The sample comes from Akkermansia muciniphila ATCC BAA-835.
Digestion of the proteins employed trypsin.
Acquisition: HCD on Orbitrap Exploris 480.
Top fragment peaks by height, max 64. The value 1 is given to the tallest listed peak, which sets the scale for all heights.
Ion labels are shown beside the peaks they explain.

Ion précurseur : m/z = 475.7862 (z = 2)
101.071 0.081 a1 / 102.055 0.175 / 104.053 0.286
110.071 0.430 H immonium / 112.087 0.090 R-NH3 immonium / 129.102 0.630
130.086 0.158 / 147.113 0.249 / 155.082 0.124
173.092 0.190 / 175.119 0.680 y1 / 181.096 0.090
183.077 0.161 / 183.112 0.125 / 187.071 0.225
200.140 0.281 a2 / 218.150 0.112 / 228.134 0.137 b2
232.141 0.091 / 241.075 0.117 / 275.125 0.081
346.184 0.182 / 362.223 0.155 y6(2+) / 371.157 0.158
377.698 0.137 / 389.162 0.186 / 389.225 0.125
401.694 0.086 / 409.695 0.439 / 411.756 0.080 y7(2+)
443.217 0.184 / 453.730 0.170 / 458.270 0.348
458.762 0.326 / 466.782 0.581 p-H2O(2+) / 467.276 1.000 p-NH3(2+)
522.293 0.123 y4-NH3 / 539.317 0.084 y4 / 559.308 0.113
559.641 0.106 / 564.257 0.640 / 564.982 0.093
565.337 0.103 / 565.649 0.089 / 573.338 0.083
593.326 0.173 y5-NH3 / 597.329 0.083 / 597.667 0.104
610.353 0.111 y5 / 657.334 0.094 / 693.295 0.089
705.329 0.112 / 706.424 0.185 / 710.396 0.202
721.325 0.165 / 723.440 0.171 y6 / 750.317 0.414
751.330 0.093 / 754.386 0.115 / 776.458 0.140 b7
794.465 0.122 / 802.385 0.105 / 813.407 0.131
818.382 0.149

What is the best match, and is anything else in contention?
QVLAHARR (0.98)